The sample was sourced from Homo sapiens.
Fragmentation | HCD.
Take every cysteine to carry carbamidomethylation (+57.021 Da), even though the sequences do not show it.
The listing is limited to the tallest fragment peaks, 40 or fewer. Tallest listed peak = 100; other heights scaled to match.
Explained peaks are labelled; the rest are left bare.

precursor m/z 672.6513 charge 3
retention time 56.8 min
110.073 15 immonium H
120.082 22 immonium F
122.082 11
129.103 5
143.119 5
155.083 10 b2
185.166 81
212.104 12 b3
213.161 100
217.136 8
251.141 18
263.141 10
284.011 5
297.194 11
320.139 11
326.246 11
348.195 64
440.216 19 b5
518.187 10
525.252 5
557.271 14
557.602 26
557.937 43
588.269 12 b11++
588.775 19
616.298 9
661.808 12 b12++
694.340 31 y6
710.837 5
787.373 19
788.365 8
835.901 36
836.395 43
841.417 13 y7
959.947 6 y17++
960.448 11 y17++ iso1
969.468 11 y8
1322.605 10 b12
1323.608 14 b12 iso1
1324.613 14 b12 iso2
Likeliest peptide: PGGIDTHTHMQFPFMGSR
Probability correct: 90%
Other contenders: none
PTMs: none; Formula: C88H130N26O25S2; Theoretical neutral mass: 2014.9142 Da; Explained intensity: 27%; Bond coverage: 7 of 17; From protein: Dihydropyrimidinase (DPYS, Q14117); Location: 61-78; Observed mass: 2014.932 Da; Residues whose order the peaks leave open: I4-D5, T6-M10, P13-R18